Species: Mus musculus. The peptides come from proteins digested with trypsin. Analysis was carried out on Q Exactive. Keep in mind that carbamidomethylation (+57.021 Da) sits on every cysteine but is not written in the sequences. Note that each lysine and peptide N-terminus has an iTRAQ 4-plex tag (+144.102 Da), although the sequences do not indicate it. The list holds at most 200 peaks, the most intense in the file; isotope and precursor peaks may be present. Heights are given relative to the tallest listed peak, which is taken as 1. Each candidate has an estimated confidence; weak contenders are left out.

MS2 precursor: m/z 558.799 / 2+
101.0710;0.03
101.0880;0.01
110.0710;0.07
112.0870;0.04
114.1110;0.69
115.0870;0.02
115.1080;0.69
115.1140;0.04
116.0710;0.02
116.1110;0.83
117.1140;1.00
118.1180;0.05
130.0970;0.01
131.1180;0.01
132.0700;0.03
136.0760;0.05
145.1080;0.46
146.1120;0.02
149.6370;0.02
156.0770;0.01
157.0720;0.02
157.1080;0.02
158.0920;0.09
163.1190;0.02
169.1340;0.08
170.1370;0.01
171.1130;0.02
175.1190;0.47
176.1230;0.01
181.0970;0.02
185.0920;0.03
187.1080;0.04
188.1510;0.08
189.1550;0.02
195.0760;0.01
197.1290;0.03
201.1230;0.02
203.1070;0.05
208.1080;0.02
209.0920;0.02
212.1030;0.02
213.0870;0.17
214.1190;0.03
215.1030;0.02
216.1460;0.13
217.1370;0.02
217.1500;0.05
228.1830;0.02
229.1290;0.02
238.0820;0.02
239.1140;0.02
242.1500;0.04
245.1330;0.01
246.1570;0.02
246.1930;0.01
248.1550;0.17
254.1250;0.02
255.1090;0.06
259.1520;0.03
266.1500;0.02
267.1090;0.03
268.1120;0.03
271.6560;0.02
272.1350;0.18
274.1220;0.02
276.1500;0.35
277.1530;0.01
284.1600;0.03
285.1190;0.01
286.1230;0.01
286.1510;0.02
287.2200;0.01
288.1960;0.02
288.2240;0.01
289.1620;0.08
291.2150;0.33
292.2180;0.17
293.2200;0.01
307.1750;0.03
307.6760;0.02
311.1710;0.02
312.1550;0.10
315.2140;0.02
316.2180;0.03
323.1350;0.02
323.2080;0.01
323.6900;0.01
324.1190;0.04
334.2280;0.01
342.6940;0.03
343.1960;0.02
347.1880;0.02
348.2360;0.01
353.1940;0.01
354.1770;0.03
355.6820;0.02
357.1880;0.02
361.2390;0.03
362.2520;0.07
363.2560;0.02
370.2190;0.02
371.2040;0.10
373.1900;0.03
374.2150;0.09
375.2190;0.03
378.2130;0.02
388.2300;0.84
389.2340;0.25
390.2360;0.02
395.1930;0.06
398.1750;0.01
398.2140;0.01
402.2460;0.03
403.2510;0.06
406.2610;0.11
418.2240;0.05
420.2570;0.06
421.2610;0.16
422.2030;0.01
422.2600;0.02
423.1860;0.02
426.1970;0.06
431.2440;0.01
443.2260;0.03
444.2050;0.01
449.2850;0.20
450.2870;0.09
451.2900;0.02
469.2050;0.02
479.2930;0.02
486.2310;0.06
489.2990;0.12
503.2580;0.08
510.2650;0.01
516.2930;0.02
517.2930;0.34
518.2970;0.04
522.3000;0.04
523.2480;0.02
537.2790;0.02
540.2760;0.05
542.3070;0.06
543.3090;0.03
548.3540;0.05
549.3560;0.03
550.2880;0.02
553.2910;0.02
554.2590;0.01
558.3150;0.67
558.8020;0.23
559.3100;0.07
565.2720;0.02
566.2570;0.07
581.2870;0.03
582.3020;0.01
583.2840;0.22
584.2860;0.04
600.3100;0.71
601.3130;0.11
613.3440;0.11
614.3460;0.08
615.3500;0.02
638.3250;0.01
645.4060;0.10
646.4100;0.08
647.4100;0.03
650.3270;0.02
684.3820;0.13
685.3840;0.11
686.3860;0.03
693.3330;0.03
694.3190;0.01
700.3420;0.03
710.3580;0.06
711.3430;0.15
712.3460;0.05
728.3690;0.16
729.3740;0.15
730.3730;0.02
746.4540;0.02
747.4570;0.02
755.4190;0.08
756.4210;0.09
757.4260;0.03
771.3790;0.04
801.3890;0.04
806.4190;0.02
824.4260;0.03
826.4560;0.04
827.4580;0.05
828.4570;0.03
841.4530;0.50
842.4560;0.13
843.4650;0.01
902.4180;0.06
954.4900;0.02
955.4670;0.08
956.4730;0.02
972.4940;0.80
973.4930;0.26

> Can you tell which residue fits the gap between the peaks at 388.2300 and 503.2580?
Gap of 115.0280 observed, consistent with residue mass 115.0269 for aspartate (D).

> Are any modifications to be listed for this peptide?
No.

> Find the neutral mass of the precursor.
The value is 1115.583 Da, the product of (m/z − 1.00728) and 2.

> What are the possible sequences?
MLQPDVNR 99%

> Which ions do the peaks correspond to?
imm. Q 101.0710, imm. R-NH3 112.0870, reporter ion 114.1110, reporter ion 115.1080, reporter ion 115.1140, reporter ion 116.1110, reporter ion 117.1140, reporter ion iso1 118.1180, intact tag 145.1080, intact tag iso1 146.1120, y1-H2O 157.1080, y1-NH3 158.0920, y1 175.1190, y1 iso1 176.1230, int(PD-CO) 185.0920, int(DV-CO) 187.1080, int(PD) 213.0870, int(VN) 214.1190, int(DV) 215.1030, int(LQ) 242.1500, a1 248.1550, y2-NH3 272.1350, b1 276.1500, b1 iso1 277.1530, y2 289.1620, int(PDV) 312.1550, y6-H2O(2+) 355.6820, a2 361.2390, y3-H2O 370.2190, y3-NH3 371.2040, y3 388.2300, y3 iso1 389.2340, y3 iso2 390.2360, int(PDVN) 426.1970, y4-NH3 486.2310, a3 489.2990, y4 503.2580, b3 517.2930, b3 iso1 518.2970, p-NH3(2+) 550.2880, p(2+) 558.8020, y5-H2O 582.3020, y5-NH3 583.2840, y5-NH3 iso1 584.2860, y5 600.3100, y5 iso1 601.3130, y6-H2O 710.3580, y6-NH3 711.3430, y6-NH3 iso1 712.3460, y6 728.3690, y6 iso1 729.3740, y6 iso2 730.3730, y7-NH3 824.4260, y7 841.4530, y7 iso1 842.4560, y7 iso2 843.4650

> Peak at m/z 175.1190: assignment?
At m/z 175.1190 the ion is y1, which denotes the last residue (R), charge 1+.

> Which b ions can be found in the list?
b1 and b3.